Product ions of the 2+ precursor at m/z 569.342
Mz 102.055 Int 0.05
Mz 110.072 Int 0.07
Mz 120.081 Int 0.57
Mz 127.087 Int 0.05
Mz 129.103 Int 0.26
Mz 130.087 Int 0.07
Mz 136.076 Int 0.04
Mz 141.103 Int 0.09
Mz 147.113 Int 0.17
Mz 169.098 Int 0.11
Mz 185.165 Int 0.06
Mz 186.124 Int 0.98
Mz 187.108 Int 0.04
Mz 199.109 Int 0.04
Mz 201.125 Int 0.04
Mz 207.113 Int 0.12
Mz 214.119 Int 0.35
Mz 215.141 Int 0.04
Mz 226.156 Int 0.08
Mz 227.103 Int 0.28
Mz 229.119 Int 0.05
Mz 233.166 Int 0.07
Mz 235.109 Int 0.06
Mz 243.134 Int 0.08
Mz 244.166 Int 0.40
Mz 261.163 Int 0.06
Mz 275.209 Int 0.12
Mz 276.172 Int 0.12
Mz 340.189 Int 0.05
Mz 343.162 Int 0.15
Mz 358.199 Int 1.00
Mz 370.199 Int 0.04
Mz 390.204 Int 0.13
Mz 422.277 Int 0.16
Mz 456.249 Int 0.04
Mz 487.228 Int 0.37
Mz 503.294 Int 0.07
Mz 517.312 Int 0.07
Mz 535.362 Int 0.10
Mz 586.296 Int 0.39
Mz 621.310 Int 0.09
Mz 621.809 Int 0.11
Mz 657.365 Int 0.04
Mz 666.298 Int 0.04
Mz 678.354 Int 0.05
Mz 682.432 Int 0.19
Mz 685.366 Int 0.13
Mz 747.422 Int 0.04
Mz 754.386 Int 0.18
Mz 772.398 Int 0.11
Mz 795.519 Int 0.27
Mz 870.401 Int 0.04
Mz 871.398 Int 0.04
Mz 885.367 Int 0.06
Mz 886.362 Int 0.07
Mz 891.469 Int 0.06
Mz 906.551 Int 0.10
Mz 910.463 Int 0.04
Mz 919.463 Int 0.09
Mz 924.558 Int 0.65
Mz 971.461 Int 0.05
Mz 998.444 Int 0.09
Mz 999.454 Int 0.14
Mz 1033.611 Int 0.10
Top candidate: NVELFIFKK
How sure: 0.99
Close rivals: -
PTMs: none | Formula: C56H88N12O13 | Backbone bonds with an ion: 7 of 8 | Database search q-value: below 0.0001 | Protein: DHH family protein (DVU_0456, Q72EW2) | Residues: 311-319 | Taxon: Nitratidesulfovibrio vulgaris | Observed mass: 1136.669 Da | Stretches of unproven order: N1-V2
Marked peaks: 102.055 is E immonium, 120.081 is F immonium, 129.103 is y(1)-H2O, 130.087 is y(1)-NH3, 147.113 is y(1), 186.124 is a(2), 201.125 is int VE-CO, 214.119 is b(2), 215.141 is int EL-CO, 229.119 is int VE, 233.166 is int LF-CO, 243.134 is int EL, 261.163 is int LF, 275.209 is y(2), 276.172 is int FK, 343.162 is b(3), 390.204 is int ELF, 422.277 is y(3), 456.249 is b(4), 535.362 is y(4), 682.432 is y(5), 795.519 is y(6), 906.551 is y(7)-H2O, 924.558 is y(7)
Looks chimeric with: NRTDVVSFLGAGFYDHHIPK, charge 4, m/z 569.05; its peaks: 244.166 is y(2), 487.228 is b(4), 586.296 is b(5), 685.366 is b(6), 772.398 is b(7), 919.463 is b(8)

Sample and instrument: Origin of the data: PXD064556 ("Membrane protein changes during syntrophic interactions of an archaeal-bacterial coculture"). Organisms in this study: Nitratidesulfovibrio vulgaris str. Hildenborough and Methanococcus maripaludis S2. Experimental condition: material: whole cells; medium: CCMA medium, anaerobic, 37 °C; time: stationary phase. For digestion, trypsin was used. The instrument in this experiment was Orbitrap Exploris 480; ions were fragmented by HCD.